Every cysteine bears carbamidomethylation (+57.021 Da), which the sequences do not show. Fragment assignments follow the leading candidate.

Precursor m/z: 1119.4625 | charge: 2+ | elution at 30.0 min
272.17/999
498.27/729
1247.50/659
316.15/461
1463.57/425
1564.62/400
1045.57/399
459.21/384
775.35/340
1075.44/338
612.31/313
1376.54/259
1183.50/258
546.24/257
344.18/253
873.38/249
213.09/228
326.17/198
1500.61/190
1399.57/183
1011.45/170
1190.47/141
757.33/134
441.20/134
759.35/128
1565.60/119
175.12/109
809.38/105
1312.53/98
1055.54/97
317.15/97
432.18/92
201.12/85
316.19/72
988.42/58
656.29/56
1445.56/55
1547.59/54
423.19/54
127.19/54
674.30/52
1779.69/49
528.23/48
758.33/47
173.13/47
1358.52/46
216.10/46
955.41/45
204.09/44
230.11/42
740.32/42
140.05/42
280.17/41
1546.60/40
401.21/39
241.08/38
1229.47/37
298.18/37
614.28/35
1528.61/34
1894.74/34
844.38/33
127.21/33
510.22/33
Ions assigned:
* 272.17 = y2+
* 498.27 = y4+
* 1247.50 = y11+
* 316.15 = internal SLD
* 1463.57 = y13+
* 1564.62 = y14+
* 459.21 = b4+
* 775.35 = b7+
* 1075.44 = y9+
* 612.31 = y5+
* 1376.54 = y12+
* 1183.50 = y11-CH4SO+
* 546.24 = b5+
* 344.18 = b3+
* 873.38 = y7+
* 213.09 = b2-H2O+
* 326.17 = b3-H2O+
* 1399.57 = y13-CH4SO+
* 1011.45 = y9-CH4SO+
* 1190.47 = y10+
* 757.33 = b7-H2O+
* 441.20 = b4-H2O+
* 759.35 = y6+
* 175.12 = y1+
* 1312.53 = y12-CH4SO+
* 317.15 = internal SQT
* 201.12 = internal SL
* 316.19 = a3+
* 988.42 = y8+
* 656.29 = b6-H2O+
* 1445.56 = y13-H2O+
* 1547.59 = y14-NH3+
* 674.30 = b6+
* 1779.69 = y16+
* 528.23 = b5-H2O+
* 758.33 = b7-NH3+
* 173.13 = internal SL-CO
* 1358.52 = y12-H2O+
* 216.10 = internal SQ
* 230.11 = internal QT
* 1546.60 = y14-H2O+
* 401.21 = y3+
* 1229.47 = y11-H2O+
* 1894.74 = y17+
* 844.38 = b8-H2O+
Interpretation: (ac)-TSLDSQTSEGDSDNM(ox)NPEPR, 99%
Modifications: acetylation on the N-terminus and oxidation on M15 | Monoisotopic mass: 2236.9026 Da | Precursor mass error: +3.5 ppm | Explained intensity: 85% | Stretches of unproven order: T1-L3

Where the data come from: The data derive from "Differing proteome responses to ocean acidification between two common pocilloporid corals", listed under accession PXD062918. The sample derives from Stylophora pistillata. The sample: material: whole body tissue; treatment: seawater pCO2 ~480 ppm (control); time: 62 days; medium: seawater at 28 C; method: Q Exactive HF, label-free. Digest: trypsin. Dissociation method: HCD.